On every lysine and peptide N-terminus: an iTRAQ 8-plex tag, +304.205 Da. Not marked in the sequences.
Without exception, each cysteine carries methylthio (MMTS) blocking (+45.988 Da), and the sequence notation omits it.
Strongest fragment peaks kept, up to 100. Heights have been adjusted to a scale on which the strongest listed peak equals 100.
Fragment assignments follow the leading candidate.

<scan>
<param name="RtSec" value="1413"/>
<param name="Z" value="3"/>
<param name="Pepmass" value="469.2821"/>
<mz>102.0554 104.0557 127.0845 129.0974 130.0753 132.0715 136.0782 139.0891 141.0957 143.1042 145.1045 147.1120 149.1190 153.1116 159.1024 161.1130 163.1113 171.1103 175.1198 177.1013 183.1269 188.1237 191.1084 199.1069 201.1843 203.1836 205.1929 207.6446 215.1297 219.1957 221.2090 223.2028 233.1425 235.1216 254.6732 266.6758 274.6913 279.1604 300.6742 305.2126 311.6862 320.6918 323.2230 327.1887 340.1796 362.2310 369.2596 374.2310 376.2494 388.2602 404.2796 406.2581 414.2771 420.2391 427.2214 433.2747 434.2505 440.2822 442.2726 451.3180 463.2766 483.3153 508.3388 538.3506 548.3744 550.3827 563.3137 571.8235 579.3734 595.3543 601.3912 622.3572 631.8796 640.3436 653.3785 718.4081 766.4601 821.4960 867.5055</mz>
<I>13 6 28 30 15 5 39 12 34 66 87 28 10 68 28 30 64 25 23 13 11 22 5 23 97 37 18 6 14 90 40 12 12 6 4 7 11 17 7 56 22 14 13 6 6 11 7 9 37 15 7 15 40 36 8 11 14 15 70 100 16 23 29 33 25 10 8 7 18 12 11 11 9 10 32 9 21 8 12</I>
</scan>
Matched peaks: y1+ +K = 451.3180, y2+ +S = 538.3506, y3+ +D = 653.3785, y3++ = 327.1887, y4+ +L = 766.4601, y5+ +T = 867.5055, y5++ = 434.2505, b1+ +H = 442.2726, b3++ +PT = 320.6918, b3-H2O+ = 622.3572, b3-H2O++ = 311.6862, a1+ = 414.2771, p-H2O+++ = 463.2766, PTLD internal = 427.2214, intact tag = 305.2126
Candidate peptides:
1. HPTLDSK - 99%
Modified residues: only the fixed ones; Monoisotopic mass: 1404.8186 Da; Mass error: +4.1 ppm; Bond coverage: 6 of 6; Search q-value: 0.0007

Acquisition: Organisms in this study: Lupinus albus and Lupinus mutabilis. Axes ground in liquid nitrogen, Tris buffer extraction, TCA/acetone precipitation, FASP digestion, iTRAQ 8plex labelling, pooled, high-pH reversed-phase fractionation (25 fractions), LC-MS/MS on Q Exactive. Recorded for this sample: material: embryonic axes; time: 96 h in vitro culture; medium: Heller medium. For digestion, trypsin was used. Acquired on Q Exactive.